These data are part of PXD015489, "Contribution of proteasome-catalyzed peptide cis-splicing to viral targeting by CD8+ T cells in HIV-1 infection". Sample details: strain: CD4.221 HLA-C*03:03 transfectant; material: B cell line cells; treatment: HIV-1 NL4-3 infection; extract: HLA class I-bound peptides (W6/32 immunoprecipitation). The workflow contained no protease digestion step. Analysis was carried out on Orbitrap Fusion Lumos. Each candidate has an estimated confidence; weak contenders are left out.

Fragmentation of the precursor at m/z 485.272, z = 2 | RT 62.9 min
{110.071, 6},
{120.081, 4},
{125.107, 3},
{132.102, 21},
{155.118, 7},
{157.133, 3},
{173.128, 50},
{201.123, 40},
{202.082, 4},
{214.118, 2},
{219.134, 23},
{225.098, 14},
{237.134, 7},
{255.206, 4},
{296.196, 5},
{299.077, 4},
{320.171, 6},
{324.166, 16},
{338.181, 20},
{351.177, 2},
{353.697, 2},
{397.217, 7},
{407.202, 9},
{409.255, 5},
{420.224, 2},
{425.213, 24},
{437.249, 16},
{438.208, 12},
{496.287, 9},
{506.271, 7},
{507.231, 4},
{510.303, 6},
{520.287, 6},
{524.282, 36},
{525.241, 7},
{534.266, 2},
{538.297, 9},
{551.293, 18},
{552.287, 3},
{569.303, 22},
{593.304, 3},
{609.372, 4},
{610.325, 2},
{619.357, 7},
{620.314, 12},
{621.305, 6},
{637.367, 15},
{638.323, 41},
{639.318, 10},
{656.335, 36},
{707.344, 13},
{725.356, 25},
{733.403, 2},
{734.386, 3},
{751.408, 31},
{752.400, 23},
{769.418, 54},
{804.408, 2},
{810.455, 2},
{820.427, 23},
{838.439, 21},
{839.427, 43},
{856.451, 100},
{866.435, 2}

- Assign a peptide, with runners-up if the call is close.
  LSISHVNSL
Chance of being right: 0.99

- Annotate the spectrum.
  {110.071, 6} imm(H),
{120.081, 4} n/a,
{125.107, 3} n/a,
{132.102, 21} y1,
{155.118, 7} n/a,
{157.133, 3} n/a,
{173.128, 50} a2,
{201.123, 40} b2,
{202.082, 4} internal NS,
{214.118, 2} internal VN,
{219.134, 23} y2,
{225.098, 14} internal SH,
{237.134, 7} internal HV,
{255.206, 4} n/a,
{296.196, 5} b3-H2O,
{299.077, 4} n/a,
{320.171, 6} internal ISH-H2O,
{324.166, 16} internal SHV,
{338.181, 20} internal ISH,
{351.177, 2} internal HVN,
{353.697, 2} n/a,
{397.217, 7} n/a,
{407.202, 9} n/a,
{409.255, 5} n/a,
{420.224, 2} n/a,
{425.213, 24} internal SISH,
{437.249, 16} internal ISHV,
{438.208, 12} internal SHVN,
{496.287, 9} n/a,
{506.271, 7} n/a,
{507.231, 4} n/a,
{510.303, 6} a5,
{520.287, 6} b5-H2O,
{524.282, 36} n/a,
{525.241, 7} n/a,
{534.266, 2} n/a,
{538.297, 9} b5,
{551.293, 18} y5-H2O,
{552.287, 3} n/a,
{569.303, 22} y5,
{593.304, 3} n/a,
{609.372, 4} a6,
{610.325, 2} n/a,
{619.357, 7} b6-H2O,
{620.314, 12} n/a,
{621.305, 6} n/a,
{637.367, 15} b6,
{638.323, 41} y6-H2O,
{639.318, 10} n/a,
{656.335, 36} y6,
{707.344, 13} n/a,
{725.356, 25} n/a,
{733.403, 2} b7-H2O,
{734.386, 3} b7-NH3,
{751.408, 31} b7,
{752.400, 23} y7-NH3,
{769.418, 54} y7,
{804.408, 2} n/a,
{810.455, 2} n/a,
{820.427, 23} b8-H2O,
{838.439, 21} b8,
{839.427, 43} y8-NH3,
{856.451, 100} y8,
{866.435, 2} n/a